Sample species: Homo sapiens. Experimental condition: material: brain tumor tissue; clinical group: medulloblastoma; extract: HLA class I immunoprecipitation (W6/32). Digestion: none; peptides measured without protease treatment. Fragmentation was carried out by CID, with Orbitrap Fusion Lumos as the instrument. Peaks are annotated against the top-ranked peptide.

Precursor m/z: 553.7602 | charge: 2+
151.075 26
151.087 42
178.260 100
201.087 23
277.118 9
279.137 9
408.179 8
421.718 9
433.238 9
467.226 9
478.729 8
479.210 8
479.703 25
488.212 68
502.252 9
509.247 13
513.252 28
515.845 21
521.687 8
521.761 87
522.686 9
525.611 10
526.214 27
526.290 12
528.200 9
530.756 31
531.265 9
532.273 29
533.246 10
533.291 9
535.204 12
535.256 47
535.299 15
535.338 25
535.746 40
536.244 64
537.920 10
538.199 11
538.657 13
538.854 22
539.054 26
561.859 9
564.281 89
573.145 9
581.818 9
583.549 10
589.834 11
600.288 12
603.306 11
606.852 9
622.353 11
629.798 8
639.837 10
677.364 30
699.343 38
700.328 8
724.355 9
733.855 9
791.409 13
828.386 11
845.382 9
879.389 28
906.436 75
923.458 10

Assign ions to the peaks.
{"201.087": "b2", "279.137": "y2", "408.179": "y3", "479.210": "b8-H2O^2", "479.703": "b8-NH3^2", "488.212": "b8^2", "521.761": "precursor-CH4SO^2", "526.214": "b5-NH3", "564.281": "y4", "677.364": "y5", "699.343": "b6", "791.409": "y6", "828.386": "b7", "906.436": "y7"}

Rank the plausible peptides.
AEDNIREM[Oxidation]L
Confidence: secure

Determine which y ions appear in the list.
y2, y3, y4, y5, y6 and y7.

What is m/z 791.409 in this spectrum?
Ion: y6. m/z: 791.409. Corresponds to the last 6 residues (NIREML), charge 1+.

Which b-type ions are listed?
b2, b6, b7 and b8.

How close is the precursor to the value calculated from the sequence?
Theory gives m/z 553.7610; the error is then -1.4 ppm.